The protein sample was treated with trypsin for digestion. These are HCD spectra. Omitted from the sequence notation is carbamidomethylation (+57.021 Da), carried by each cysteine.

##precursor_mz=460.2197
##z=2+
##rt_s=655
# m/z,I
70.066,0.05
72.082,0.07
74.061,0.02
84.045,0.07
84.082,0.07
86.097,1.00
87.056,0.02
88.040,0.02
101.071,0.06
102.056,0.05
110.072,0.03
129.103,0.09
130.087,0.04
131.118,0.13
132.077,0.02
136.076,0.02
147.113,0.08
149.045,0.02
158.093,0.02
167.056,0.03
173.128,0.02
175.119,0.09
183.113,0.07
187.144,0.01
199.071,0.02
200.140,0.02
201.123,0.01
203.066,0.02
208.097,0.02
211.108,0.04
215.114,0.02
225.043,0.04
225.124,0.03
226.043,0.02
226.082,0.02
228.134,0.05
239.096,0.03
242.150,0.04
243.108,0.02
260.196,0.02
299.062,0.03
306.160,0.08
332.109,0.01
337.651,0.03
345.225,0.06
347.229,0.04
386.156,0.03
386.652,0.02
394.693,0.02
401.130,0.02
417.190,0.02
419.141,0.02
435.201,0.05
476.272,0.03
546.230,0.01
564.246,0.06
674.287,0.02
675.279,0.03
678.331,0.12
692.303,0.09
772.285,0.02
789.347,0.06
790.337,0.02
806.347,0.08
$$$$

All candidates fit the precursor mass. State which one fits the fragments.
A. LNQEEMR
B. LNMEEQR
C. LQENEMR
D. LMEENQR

A; LNQEEMR. Match counts for b and y ions: 7 for A, 4 for B, 5 for C and 2 for D.

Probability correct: 0.99
Identified fragments: 175.12 = y1+ +R; 306.16 = y2+ +M; 435.20 = y3+ +E; 564.25 = y4+ +E; 692.30 = y5+ +Q; 806.35 = y6+ +N; 228.13 = b2+ +LN; 158.09 = y1-NH3+; 417.19 = y3-H2O+; 546.23 = y4-H2O+; 674.29 = y5-H2O+; 675.28 = y5-NH3+; 337.65 = y5-H2O++; 211.11 = b2-NH3+; 200.14 = a2+; 215.11 = int NQ-CO; 243.11 = int NQ; 84.05 = imm. E-H2O; 86.10 = imm. L/I; 87.06 = imm. N; 101.07 = imm. Q; 102.06 = imm. E